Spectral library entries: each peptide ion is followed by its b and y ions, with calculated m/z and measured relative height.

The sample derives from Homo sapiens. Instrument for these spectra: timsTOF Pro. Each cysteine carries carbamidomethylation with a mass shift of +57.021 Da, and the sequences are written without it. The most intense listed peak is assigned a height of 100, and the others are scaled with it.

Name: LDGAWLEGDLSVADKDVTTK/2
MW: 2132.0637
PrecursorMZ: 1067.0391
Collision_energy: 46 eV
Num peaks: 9
543.256 79 b5+
563.304 72 y5+
656.340 71 b6+
806.425 43 y7+
877.463 100 y8+
957.431 36 b9+
1256.616 74 b12+
1291.674 19 y12+
1348.695 52 y13+

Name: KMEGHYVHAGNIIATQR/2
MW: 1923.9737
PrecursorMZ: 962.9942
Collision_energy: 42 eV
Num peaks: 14
303.178 93 y2+
404.225 74 y3+
446.207 68 b4+
475.262 47 y4+
583.266 35 b5+
588.346 98 y5+
746.329 100 b6+
815.473 51 y7+
845.397 18 b7+
872.495 58 y8+
943.532 70 y9+
982.456 46 b8+
1080.591 40 y10+
1450.726 91 b13+

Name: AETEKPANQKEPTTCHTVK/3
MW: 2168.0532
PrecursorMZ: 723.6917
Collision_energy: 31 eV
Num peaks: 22
431.177 56 b4+
472.237 69 y8++
559.272 26 b5+
600.806 48 y10++
613.804 70 b11++
644.318 43 y5+
712.854 31 b13++
721.856 37 y12++
727.362 10 b7+
757.375 23 y13++
805.901 100 y14++
841.405 23 b8+
846.414 48 y7+
869.949 28 y15++
934.470 48 y16++
943.467 41 y8+
962.447 26 b17++
969.464 47 b9+
1049.515 10 y18++
1072.509 48 y9+
1097.559 23 b10+
1442.706 54 y12+

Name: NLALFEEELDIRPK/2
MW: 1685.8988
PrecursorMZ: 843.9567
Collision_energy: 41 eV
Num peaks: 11
299.171 100 b3+
400.267 18 y3+
412.255 33 b4+
513.351 36 y4+
559.324 36 b5+
628.378 93 y5+
741.462 75 y6+
999.547 52 y8+
1059.536 18 b9+
1174.563 88 b10+
1275.658 81 y10+

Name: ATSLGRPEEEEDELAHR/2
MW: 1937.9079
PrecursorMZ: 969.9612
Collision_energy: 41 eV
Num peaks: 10
312.178 41 y2+
383.215 43 y3+
586.331 12 b6+
625.342 11 y5+
740.369 29 y6+
941.469 25 b9+
998.454 46 y8+
1127.496 100 y9+
1314.581 45 b12+
1353.592 27 y11+

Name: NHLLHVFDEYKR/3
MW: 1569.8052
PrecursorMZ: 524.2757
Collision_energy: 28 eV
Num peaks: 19
252.109 63 b2+
303.214 25 y2+
308.172 26 b5++
365.193 65 b3+
466.277 12 y3+
478.277 100 b4+
478.745 37 y7++
547.275 34 y8++
553.275 24 b9++
595.320 63 y4+
603.817 10 y9++
615.336 27 b5+
660.359 30 y10++
710.347 56 y5+
714.405 35 b6+
857.415 51 y6+
861.473 18 b7+
956.484 11 y7+
1105.542 29 b9+

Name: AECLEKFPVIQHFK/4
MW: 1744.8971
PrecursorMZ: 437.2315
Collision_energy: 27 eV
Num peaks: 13
294.181 66 y2+
361.118 100 b3+
431.240 64 y3+
434.756 97 y7++
474.202 60 b4+
559.299 32 y4+
603.244 45 b5+
636.859 90 y10++
672.383 93 y5+
771.451 45 y6+
868.504 41 y7+
878.408 29 b7+
1015.572 37 y8+

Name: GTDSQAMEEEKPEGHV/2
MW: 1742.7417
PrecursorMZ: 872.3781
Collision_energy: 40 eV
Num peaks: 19
255.145 88 y2+
312.167 71 y3+
361.135 72 b4+
441.209 59 y4+
489.194 78 b5+
538.262 93 y5+
560.231 100 b6+
666.357 34 y6+
691.272 48 b7+
795.400 24 y7+
820.314 25 b8+
924.442 52 y8+
949.357 34 b9+
1053.485 39 y9+
1078.399 11 b10+
1184.525 99 y10+
1255.562 11 y11+
1303.547 26 b12+
1432.590 14 b13+

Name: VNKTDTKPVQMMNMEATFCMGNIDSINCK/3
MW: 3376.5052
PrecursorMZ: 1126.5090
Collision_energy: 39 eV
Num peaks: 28
307.143 42 y2+
342.214 40 b3+
421.186 44 y3+
443.261 33 b4+
534.270 26 y4+
558.288 92 b5+
621.302 45 y5+
659.336 52 b6+
687.349 13 b12++
736.329 55 y6+
744.371 33 b13++
780.336 100 y13++
787.431 62 b7+
809.891 30 b14++
849.413 24 y7+
874.412 52 b15++
884.484 28 b8+
909.931 12 b16++
960.455 30 b17++
963.456 12 y8+
1020.478 49 y9+
1033.989 73 b18++
1111.611 12 b10+
1114.004 35 b19++
1151.518 59 y10+
1208.035 48 b21++
1296.048 71 y22++
1422.628 56 b25++

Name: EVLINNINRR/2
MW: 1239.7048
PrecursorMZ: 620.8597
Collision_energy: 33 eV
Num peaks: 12
229.118 59 b2+
342.202 95 b3+
445.263 33 y3+
558.347 55 y4+
569.329 14 b5+
672.390 47 y5+
683.372 79 b6+
786.433 100 y6+
796.456 34 b7+
899.517 29 y7+
1012.601 13 y8+
1066.600 84 b9+